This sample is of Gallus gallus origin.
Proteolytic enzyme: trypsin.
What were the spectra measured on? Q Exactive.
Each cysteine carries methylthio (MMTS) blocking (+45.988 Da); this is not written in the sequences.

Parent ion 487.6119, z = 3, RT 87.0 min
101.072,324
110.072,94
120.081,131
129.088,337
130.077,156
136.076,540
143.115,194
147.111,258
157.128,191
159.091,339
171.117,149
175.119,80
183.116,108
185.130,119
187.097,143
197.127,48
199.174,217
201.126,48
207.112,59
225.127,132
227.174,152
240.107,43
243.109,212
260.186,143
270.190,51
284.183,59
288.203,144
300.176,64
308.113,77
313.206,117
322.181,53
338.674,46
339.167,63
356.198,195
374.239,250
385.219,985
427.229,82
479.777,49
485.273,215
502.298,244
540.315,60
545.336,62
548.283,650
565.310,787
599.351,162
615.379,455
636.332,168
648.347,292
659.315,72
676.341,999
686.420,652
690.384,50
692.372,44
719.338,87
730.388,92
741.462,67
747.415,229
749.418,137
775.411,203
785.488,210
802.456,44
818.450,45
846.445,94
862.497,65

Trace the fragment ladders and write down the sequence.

Since the precursor at m/z 487.6119 has charge 3+, its neutral mass is 1459.814 Da.

For the y series, read from the C-terminus and start from water plus a proton (19.018):
y1 147.111: +128.093 = K
y3 374.239: +227.128 = a gap that could be A + R, or L/I + N, or Q + V
y4 502.298: +128.059 = Q
y5 615.379: +113.081 = L/I
y6 686.420: +71.041 = A
y7 785.488: +99.068 = V
The whole peptide (MH+) lies 675.33 above the last y ion, matching a gap, left open

With a proton (1.007) as the starting point, the b ladder from the N-terminus reads:
b2 270.190: +269.183 = a gap that could be L/I + R
b3 385.219: +115.029 = D
b4 548.283: +163.064 = Y
b5 676.341: +128.058 = Q
b6 775.411: +99.070 = V
b7 846.445: +71.034 = A

Sequence with mass gaps: [269.183 Da]DYQVALQ[227.128 Da]K. L = Leu or Ile.

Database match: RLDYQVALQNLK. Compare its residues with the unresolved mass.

269.183 = RL (calculated 269.185)
227.128 = NL (calculated 227.127)
Whole peptide: calculated 1459.815 Da, measured 1459.814.

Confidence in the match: 0.99
Interpreted peaks: 101.072 [Q immonium]; 136.076 [Y immonium]; 147.111 [y1]; 185.130 [int(AL)]; 243.109 [int(QN)]; 270.190 [b2]; 338.674 [b5(2+)]; 374.239 [y3]; 385.219 [b3]; 427.229 [int(ALQN)]; 485.273 [y4-NH3]; 502.298 [y4]; 548.283 [b4]; 615.379 [y5]; 648.347 [a5]; 659.315 [b5-NH3]; 676.341 [b5]; 686.420 [y6]; 747.415 [a6]; 775.411 [b6]; 785.488 [y7]; 818.450 [a7]; 846.445 [b7]